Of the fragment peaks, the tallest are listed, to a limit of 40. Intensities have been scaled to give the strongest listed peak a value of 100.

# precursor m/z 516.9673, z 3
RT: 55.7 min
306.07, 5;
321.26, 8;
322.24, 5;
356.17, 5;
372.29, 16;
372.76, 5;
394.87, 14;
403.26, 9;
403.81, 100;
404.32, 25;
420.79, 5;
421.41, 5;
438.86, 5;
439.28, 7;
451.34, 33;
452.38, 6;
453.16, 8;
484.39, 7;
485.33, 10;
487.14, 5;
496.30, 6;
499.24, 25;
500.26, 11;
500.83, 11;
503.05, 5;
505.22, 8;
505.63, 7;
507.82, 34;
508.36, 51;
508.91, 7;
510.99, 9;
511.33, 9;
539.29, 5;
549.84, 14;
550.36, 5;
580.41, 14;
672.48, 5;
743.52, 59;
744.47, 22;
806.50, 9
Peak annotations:
y1 451.34
y2 580.41
y4 806.50
y4++ 403.81
y5++ 439.28
y6++ 496.30
b1 404.32
b4 672.48
b5 743.52
b5++ 372.29
b6++ 420.79
b7++ 485.33
b8++ 549.84
y4-H2O++ 394.87
p-H2O+++ 510.99
y1 isotope 452.38
b5 isotope 744.47
Proposed peptide: (+304.21)-VGPNAPEEK(+304.21), probability 0.99
Calculated mass: 1547.8805 Da; Precursor mass error: -0.2 ppm; Bond coverage: 7 of 8; Observed mass: 1547.880 Da; Stretches of unproven order: G2-P3

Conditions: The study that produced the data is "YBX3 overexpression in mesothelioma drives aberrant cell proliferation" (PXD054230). The biological source of the sample is Homo sapiens. Sample conditions: material: cultured cells; extract: OOPS interface (RNA-bound proteins); mixed conditions: mesothelioma patient-derived cell lines 7T, 8T, 13T and healthy primary control cells. Peptides were produced with trypsin as the protease. Data were collected with CID fragmentation on Orbitrap Fusion Lumos. Fragments were measured at unit resolution, so match them within 0.5 m/z.